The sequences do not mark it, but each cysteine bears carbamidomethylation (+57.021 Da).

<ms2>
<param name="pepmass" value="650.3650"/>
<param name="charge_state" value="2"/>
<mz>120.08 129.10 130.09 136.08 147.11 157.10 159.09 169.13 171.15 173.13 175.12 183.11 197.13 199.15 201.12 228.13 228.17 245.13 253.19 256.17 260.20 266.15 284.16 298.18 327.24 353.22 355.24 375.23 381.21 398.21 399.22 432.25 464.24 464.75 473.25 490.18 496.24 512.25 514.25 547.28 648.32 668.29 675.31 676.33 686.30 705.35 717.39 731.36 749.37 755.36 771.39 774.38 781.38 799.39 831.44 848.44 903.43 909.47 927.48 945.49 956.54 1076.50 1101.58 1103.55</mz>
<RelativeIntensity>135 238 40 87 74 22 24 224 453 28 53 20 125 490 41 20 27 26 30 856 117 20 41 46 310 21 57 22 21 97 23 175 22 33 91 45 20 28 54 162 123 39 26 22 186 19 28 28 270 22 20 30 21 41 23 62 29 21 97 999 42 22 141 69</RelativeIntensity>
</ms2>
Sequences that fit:
* VVGVPVTTN[Deamidated]GDLK	99%
Precursor mass error: +5.6 ppm | Cleavages seen: 11 of 12 | Neutral mass: 1298.715 Da | Stretches of unproven order: none
Peak identities: y1-H2O = 129.10; y1-NH3 = 130.09; y1 = 147.11; internal-VG = 157.10; internal-VP-CO = 169.13; a2 = 171.15; internal-VT-CO = 173.13; internal-VT-H2O = 183.11; internal-VP = 197.13; b2 = 199.15; internal-VT = 201.12; a3 = 228.17; b3 = 256.17; y2 = 260.20; internal-PVT = 298.18; a4 = 327.24; internal-VGVP = 353.22; b4 = 355.24; y3 = 375.23; y4 = 432.25; y9-H2O++ = 464.24; y9++ = 473.25; internal-PVTTN[Deamidated] = 514.25; y5 = 547.28; y6 = 648.32; y7-H2O = 731.36; y7 = 749.37; y8 = 848.44; y9-H2O = 927.48; y9 = 945.49; y11 = 1101.58

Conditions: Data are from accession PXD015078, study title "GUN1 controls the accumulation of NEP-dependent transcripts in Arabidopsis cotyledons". The biological source of the sample is Arabidopsis thaliana. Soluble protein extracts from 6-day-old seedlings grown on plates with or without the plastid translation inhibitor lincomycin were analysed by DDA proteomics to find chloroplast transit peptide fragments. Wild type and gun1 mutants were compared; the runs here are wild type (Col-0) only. Enzymatic digestion was performed using trypsin. Data acquired on Q Exactive.